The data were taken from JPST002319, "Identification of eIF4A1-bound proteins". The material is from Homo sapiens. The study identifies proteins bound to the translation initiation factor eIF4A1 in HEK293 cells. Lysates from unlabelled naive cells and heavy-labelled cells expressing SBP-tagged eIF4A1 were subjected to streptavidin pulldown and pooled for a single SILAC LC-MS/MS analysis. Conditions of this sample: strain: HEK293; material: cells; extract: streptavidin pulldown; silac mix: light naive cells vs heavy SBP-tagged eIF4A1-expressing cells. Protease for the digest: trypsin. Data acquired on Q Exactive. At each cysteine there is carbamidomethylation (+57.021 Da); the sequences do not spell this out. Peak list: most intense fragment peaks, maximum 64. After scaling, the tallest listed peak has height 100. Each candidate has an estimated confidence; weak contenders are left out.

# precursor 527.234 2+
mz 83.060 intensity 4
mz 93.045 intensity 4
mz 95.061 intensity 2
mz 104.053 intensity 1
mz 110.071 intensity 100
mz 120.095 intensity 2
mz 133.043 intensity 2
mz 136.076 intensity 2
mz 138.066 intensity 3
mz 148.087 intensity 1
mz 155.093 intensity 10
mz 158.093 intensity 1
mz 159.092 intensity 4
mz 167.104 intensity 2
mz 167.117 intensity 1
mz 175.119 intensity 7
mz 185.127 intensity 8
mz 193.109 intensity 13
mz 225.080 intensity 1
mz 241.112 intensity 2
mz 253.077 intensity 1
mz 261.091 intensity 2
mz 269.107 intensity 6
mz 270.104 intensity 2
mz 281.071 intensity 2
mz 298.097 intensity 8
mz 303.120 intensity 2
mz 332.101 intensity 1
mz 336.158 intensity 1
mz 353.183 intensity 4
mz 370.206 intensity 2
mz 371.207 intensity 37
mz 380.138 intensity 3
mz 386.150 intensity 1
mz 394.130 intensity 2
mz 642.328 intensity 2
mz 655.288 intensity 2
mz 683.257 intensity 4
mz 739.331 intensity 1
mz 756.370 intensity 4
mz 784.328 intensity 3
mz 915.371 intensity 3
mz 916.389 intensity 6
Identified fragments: y1+ = 185.127, y2+ = 371.207, y5+ = 642.328, y6+ = 756.370, y7+ = 916.389, b2+ = 298.097, b6+ = 683.257, y1-H2O+ = 167.117, b3-H2O+ = 394.130, a2+ = 270.104, internal CNG = 332.101, imm H = 110.071, imm C(cam) = 133.043, imm W = 159.092
Best hit: HCNGVDWR(+10), 0.98
PTMs: a heavy SILAC label on R8
Elemental formula: C37[13C]6H62N12[15N]4O13S
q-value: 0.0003
Protein: Eukaryotic translation initiation factor 3 subunit D (EIF3D, O15371)
Protein positions: 403-410
Protein's organism: Homo sapiens
Stretches of unproven order: G4-D6